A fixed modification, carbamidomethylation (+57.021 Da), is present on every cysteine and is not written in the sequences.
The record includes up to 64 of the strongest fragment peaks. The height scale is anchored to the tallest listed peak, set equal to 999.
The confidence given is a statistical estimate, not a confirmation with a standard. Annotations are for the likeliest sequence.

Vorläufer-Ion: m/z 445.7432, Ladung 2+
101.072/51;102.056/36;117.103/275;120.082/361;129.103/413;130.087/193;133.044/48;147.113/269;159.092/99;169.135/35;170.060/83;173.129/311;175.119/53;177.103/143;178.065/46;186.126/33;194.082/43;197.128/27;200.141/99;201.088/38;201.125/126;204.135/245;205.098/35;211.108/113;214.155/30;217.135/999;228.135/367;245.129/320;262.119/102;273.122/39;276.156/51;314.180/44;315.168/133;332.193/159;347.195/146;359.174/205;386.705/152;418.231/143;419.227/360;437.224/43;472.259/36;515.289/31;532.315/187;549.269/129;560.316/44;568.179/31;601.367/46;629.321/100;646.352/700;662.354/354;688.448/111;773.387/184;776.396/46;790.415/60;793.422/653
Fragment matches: 101.072 immonium Q | 120.082 immonium F | 129.103 y1-H2O | 130.087 y1-NH3 | 147.113 y1 | 173.129 LS-CO internal | 186.126 y2-H2O | 200.141 NL-CO internal | 201.125 LS internal | 204.135 y2 | 217.135 a2 | 228.135 NL internal | 245.129 b2 | 262.119 FN internal | 273.122 SQG internal | 315.168 y3-NH3 | 332.193 y3 | 359.174 b3 | 419.227 y4 | 437.224 parent-NH3++ | 472.259 b4 | 515.289 y5-NH3 | 532.315 y5 | 629.321 y6-NH3 | 646.352 y6 | 776.396 y7-NH3 | 793.422 y7
Leading candidate: PFNLSQGK (99%)
Theoretical neutral mass: 889.4658 Da
Share of listed intensity explained: 72%
Bonds covered: 7 of 7
Order not fixed by the main ion series: none

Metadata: Species: Homo sapiens. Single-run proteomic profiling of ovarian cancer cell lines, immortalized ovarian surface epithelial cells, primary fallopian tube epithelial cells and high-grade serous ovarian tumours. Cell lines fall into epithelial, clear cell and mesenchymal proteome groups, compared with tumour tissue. Sample details: material: cell line; strain: TYKNU. Protease for the digest: trypsin. Ions fragmented via HCD.